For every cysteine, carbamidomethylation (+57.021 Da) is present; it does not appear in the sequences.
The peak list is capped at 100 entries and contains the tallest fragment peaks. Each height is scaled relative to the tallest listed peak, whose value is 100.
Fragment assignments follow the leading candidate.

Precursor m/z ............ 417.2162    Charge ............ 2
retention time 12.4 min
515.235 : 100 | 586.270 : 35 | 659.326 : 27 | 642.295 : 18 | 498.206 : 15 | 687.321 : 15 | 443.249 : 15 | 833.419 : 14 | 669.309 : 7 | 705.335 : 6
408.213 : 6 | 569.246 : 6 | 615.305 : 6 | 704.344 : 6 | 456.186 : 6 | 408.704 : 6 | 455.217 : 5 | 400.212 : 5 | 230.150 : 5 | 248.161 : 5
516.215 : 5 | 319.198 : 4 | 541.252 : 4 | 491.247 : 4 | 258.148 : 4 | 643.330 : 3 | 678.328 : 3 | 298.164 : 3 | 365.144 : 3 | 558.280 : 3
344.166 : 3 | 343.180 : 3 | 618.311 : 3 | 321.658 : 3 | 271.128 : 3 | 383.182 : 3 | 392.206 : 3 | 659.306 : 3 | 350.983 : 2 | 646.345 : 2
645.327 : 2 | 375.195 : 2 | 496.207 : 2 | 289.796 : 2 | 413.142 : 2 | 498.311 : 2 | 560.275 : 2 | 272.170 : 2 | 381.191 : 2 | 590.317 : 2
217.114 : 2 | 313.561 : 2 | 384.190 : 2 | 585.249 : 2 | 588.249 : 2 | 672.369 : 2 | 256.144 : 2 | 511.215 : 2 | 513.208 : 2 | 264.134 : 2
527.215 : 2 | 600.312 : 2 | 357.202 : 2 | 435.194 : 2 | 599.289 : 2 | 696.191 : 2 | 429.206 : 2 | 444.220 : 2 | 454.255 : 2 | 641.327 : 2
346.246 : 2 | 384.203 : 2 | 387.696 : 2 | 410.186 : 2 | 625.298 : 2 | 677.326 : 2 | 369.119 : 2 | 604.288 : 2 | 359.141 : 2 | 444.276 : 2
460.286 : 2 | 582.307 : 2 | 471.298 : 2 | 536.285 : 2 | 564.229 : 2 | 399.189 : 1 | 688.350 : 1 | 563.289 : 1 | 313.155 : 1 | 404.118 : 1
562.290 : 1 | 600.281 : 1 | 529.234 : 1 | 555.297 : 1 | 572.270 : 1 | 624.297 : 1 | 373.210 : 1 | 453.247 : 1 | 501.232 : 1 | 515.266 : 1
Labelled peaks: 230.150: y(2)-H2O; 248.161: y(2); 319.198: y(3); 344.166: b(6)^2+; 383.182: b(3)-NH3; 400.212: b(3); 408.213: parent-H2O^2+; 408.704: parent-NH3^2+; 491.247: y(5); 498.206: b(4)-NH3; 515.235: b(4); 558.280: a(5); 569.246: b(5)-NH3; 586.270: b(5); 659.326: a(6); 669.309: b(6)-H2O; 677.326: y(6); 687.321: b(6)
Candidate: RWGDATK [near certain]
Mods: none | Precursor error: -1.6 ppm | Intensity explained: 53% | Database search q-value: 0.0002 | Protein match: Serine--tRNA ligase (serS, B8GX53) | Protein positions: 127-133 | Organism: Caulobacter vibrioides | Neutral mass: 832.418 Da

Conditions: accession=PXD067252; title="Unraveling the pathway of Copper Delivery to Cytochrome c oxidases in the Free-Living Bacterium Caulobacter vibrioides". Sample organism: Caulobacter vibrioides NA1000. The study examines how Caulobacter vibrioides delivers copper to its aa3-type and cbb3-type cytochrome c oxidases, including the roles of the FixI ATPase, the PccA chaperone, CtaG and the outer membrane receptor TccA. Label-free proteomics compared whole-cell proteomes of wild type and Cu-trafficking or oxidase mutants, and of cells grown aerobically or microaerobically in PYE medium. Recorded for this sample: strain: NA1000; material: whole cells. Protease used: trypsin. The instrument was timsTOF Pro.